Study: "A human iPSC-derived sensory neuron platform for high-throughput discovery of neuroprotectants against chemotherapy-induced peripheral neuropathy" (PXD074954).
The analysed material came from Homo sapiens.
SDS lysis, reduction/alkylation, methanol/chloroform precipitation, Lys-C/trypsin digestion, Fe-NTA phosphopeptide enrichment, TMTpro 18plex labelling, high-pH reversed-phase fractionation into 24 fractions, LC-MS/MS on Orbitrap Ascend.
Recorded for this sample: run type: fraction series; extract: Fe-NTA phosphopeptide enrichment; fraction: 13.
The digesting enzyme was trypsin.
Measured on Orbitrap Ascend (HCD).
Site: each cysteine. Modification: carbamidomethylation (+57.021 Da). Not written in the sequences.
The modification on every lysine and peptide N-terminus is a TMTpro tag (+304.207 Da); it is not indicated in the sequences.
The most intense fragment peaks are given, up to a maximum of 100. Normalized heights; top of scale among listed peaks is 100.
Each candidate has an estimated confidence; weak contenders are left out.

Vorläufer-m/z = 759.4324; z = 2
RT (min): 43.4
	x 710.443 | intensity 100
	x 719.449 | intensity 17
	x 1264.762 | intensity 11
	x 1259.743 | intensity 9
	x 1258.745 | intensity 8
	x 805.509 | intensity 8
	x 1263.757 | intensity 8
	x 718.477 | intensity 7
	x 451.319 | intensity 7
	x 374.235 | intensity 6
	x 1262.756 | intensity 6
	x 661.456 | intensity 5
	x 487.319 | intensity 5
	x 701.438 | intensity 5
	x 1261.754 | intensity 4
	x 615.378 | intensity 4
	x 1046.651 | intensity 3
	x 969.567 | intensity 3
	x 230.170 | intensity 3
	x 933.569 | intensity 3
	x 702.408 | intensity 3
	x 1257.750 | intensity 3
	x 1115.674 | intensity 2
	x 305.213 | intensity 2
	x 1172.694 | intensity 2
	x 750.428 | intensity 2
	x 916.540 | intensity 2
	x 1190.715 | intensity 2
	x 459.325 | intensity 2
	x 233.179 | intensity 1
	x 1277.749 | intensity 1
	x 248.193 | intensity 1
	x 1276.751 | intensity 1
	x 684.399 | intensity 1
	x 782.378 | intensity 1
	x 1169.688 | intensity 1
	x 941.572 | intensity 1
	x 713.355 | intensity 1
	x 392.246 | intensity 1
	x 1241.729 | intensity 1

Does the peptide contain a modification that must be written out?
Affirmative: phosphorylation on S1.

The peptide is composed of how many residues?
Its length is 8 residues.

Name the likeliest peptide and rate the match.
S(+79.97)IQSGPLK, 99%

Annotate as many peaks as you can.
451.319: y1, 661.456: y3, 718.477: y4, 805.509: y5, 933.569: y6, 1046.651: y7, 713.355: b3, 916.540: y6-NH3, 487.319: b2-H3PO4, 615.378: b3-H3PO4, 702.408: b4-H3PO4, 782.378: b4-H2O, 969.567: b7-H3PO4, 710.443: precursor-H3PO4(2+), 750.428: precursor-H2O(2+), 305.213: tag ion

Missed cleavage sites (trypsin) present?
No missed sites.